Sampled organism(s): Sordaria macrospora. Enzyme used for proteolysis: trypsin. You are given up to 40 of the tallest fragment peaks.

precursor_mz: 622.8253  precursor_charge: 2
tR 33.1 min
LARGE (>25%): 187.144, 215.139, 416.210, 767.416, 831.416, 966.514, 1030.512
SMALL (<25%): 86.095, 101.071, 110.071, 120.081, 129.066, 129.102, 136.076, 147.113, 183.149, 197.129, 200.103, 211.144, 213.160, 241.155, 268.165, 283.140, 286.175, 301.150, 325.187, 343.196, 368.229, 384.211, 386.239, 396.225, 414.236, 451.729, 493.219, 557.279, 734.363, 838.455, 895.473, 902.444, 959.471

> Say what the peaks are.
86.10 is L/I immonium | 101.07 is Q immonium | 129.07 is int(AG) | 183.15 is int(PI-CO) | 187.14 is a(2) | 197.13 is b(2)-H2O | 200.10 is int(AGA) | 211.14 is int(PI) | 215.14 is b(2) | 268.17 is b(3)-H2O | 286.18 is b(3) | 325.19 is b(4)-H2O | 343.20 is b(4) | 384.21 is y(7)-CH4SO(2+) | 386.24 is a(5) | 396.23 is b(5)-H2O | 414.24 is b(5) | 416.21 is y(7)(2+) | 451.73 is y(8)(2+) | 493.22 is y(4) | 557.28 is y(5)-CH4SO | 734.36 is y(6) | 767.42 is y(7)-CH4SO | 831.42 is y(7) | 838.46 is y(8)-CH4SO | 895.47 is y(9)-CH4SO | 902.44 is y(8) | 959.47 is y(9) | 966.51 is y(10)-CH4SO | 1030.51 is y(10)

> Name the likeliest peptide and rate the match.
- TIAGAPIQNM[Oxidation]GR, 0.99

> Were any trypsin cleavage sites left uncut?
None were missed.

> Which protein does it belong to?
Transcriptional repressor Tup1 N-terminal domain-containing protein (SMACR_07111, A0A8S8ZQ94), residues 8 to 19.

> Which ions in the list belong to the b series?
b2, b3, b4 and b5.

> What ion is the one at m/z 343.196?
What appears at m/z 343.196 is b(4), namely the first 4 residues (TIAG), charge 1+.